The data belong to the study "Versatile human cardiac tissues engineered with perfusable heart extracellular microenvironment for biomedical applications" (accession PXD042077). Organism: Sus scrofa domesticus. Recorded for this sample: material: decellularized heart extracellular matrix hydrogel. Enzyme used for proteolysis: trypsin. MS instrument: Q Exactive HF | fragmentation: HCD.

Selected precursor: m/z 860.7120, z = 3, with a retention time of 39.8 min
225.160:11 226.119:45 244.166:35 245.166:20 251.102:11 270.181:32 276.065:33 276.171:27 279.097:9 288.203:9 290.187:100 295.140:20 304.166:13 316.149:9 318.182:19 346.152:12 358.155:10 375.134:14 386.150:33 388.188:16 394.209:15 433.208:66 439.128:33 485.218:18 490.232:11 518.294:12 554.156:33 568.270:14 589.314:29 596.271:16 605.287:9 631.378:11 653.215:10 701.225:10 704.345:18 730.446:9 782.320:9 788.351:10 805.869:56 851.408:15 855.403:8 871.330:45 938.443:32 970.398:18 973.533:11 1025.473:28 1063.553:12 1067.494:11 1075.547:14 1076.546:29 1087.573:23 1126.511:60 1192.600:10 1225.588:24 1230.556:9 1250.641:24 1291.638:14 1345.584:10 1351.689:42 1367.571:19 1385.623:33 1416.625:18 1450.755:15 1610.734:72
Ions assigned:
290.187	a2
1610.734	y14
433.208	b3
1126.511	y10
805.869	y14²⁺
871.330	b6
226.119	int(PQ)
244.166	y2
554.156	int(DYC(+57.02)D)
276.065	int(C(+57.02)D)
1385.623	y12
439.128	int(DYC(+57.02))
386.150	int(PQC(+57.02))
938.443	y8
589.314	y5
1025.473	y9
1225.588	y11
318.182	b2
704.345	y6
485.218	int(VPQC(+57.02))
970.398	b7
596.271	b4
851.408	y7
375.134	int(C(+57.02)DV)
346.152	int(C(+57.02)GK)
251.102	int(DY-CO)
279.097	int(DY)
855.403	y15²⁺
ID: (+57.02)-LFDYC(+57.02)DVPQC(+57.02)VTSSFDC(+57.02)GKPK
Chance of being right: 0.75
Next best: other - 0.25